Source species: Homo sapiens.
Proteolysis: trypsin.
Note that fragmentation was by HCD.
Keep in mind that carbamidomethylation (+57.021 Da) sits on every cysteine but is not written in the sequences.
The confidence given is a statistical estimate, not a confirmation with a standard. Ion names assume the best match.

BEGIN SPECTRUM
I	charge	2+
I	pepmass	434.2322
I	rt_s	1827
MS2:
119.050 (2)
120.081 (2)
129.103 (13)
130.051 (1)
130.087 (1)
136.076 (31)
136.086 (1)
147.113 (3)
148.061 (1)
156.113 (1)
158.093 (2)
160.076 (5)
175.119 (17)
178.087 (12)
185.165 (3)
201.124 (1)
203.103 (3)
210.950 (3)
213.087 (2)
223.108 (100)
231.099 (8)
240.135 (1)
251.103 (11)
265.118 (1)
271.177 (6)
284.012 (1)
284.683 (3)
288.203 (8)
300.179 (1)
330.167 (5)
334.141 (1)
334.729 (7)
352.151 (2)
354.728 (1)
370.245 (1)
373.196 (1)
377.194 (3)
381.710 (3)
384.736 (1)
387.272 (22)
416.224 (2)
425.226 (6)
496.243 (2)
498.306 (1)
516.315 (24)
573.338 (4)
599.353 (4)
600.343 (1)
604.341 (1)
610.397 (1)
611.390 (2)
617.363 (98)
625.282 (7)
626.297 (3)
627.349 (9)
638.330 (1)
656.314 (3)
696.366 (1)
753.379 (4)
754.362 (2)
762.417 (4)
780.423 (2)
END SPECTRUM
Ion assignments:
* 175.119 = y1 +R
* 288.203 = y2 +I
* 387.272 = y3 +V
* 516.315 = y4 +E
* 617.363 = y5 +T
* 780.423 = y6 +Y
* 251.103 = b2 +SY
* 352.151 = b3 +T
* 158.093 = y1-NH3
* 271.177 = y2-NH3
* 370.245 = y3-NH3
* 498.306 = y4-H2O
* 599.353 = y5-H2O
* 300.179 = y5-H2O++
* 762.417 = y6-H2O
* 381.710 = y6-H2O++
* 334.141 = b3-H2O
* 223.108 = a2
* 425.226 = p-H2O++
* 203.103 = internal TE-CO
* 213.087 = internal TE-H2O
* 231.099 = internal TE
* 265.118 = internal YT
* 330.167 = internal TEV
* 136.076 = imm Y
ID: SYTEVIR 0.99
Chemical formula: C38H62N10O13
Monoisotopic mass: 866.4498 Da
Explained intensity: 76%
Bonds covered: 6 of 6
Protein match: U11/U12 small nuclear ribonucleoprotein 48 kDa protein (SNRNP48, Q6IEG0)
Location: 236-242
Neutral mass: 866.450 Da